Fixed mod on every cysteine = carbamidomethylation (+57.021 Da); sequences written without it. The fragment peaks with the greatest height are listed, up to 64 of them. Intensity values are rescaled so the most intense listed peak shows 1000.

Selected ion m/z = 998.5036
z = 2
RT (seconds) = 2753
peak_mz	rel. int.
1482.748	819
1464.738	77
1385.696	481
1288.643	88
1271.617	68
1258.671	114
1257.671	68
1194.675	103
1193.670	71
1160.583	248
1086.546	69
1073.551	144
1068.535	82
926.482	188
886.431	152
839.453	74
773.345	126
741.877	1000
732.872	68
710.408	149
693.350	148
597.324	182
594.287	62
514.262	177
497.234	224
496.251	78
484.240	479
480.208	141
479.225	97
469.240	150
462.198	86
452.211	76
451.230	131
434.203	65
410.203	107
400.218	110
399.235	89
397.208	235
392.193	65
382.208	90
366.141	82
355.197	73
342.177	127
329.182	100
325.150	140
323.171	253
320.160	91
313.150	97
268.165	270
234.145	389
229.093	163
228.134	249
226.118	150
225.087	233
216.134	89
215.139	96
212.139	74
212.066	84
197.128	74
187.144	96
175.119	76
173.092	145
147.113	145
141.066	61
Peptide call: ATLNNPPQSFSELLSYSK, 99%
Elemental formula: C89H138N22O30 | Intensity explained: 75% | Bonds covered: 15 of 17 | From protein: Exported protein (VSAL_II0361, B6EQY5) | Location: 160-177 | Organism: Aliivibrio salmonicida | Neutral mass: 1994.993 Da
Peaks accounted for: 147.11 is y1, 173.09 is b2, 187.14 is int. TL-CO, 197.13 is int. TL-H2O, 215.14 is int. TL, 216.13 is y2-H2O, 226.12 is int. PQ, 228.13 is int. LN, 229.09 is int. NN, 234.15 is y2, 268.17 is b3-H2O, 313.15 is int. PQS, 323.17 is int. PPQ, 329.18 is int. TLN, 342.18 is int. LNN, 382.21 is b4-H2O, 397.21 is y3, 400.22 is b4, 410.20 is int. PPQS, 484.24 is y4, 496.25 is b5-H2O, 497.23 is b5-NH3, 514.26 is b5, 594.29 is b6-NH3, 597.32 is y5, 693.35 is y12(2+), 710.41 is y6, 732.87 is y13-H2O(2+), 741.88 is y13(2+), 839.45 is y7, 926.48 is y8, 1073.55 is y9, 1160.58 is y10, 1271.62 is y11-NH3, 1288.64 is y11, 1385.70 is y12, 1464.74 is y13-H2O, 1482.75 is y13

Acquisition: The sample under study is from Aliivibrio salmonicida LFI1238. Experimental condition: strain: LFI1238; medium: minimal medium with 1% beta-chitin as sole carbon source; time: mid-exponential phase. The digesting enzyme was trypsin. Spectra were recorded on Q Exactive using HCD fragmentation.